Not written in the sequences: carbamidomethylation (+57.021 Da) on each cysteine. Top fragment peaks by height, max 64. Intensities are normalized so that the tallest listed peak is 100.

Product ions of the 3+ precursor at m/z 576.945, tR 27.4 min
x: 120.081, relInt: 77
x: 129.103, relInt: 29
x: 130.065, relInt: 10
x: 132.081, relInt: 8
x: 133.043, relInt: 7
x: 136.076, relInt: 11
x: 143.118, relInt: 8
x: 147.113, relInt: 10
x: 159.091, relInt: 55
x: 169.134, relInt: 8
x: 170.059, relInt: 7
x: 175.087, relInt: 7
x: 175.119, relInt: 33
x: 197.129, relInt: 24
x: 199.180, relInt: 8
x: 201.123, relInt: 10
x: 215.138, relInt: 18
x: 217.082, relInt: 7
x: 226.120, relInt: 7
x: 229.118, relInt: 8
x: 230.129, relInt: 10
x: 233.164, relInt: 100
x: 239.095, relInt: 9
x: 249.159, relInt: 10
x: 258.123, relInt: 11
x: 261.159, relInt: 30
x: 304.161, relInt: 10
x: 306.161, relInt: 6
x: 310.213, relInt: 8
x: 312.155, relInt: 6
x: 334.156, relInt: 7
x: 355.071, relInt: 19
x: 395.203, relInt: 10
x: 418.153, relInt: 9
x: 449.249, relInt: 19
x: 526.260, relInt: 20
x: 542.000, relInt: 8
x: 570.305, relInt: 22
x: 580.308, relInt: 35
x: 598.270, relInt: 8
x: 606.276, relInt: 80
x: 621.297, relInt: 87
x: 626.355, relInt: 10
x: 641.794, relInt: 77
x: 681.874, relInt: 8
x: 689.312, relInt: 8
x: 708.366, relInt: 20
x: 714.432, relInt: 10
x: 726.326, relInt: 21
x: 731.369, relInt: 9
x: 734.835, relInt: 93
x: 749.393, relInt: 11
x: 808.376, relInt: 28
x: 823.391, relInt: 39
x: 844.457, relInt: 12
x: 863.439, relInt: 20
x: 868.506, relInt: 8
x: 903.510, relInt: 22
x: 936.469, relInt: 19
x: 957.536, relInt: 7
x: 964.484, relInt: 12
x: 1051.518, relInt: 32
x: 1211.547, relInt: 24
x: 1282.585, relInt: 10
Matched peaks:
ion	m/z
immonium F	120.081
immonium C(cam)	133.043
immonium Y	136.076
immonium W	159.091
y1+	175.119
WA-CO internal	230.129
a2+	233.164
WA internal	258.123
b2+	261.159
FW-CO internal	306.161
FW internal	334.156
y3+	395.203
WAC internal	418.153
y9++	526.260
y10++	606.276
y5+	621.297
y11++	641.794
y12-NH3++	726.326
y12++	734.835
y6+	749.393
y13++	808.376
y7+	863.439
y8+	964.484
y9+	1051.518
y10+	1211.547
y11+	1282.585
Ranking:
- LFWACSTNKPEGYR | near certain
Molecular formula: C78H113N21O22S | Calculated mass: 1727.8090 Da | Neutral mass: 1727.813 Da

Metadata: Source organism: Homo sapiens. Experimental condition: run type: fraction series; strain: Hep3B; material: cells; health: hepatocellular carcinoma; method: Q Exactive, data-dependent LC-MS/MS; fraction: fraction 18. Peptides were fragmented with HCD.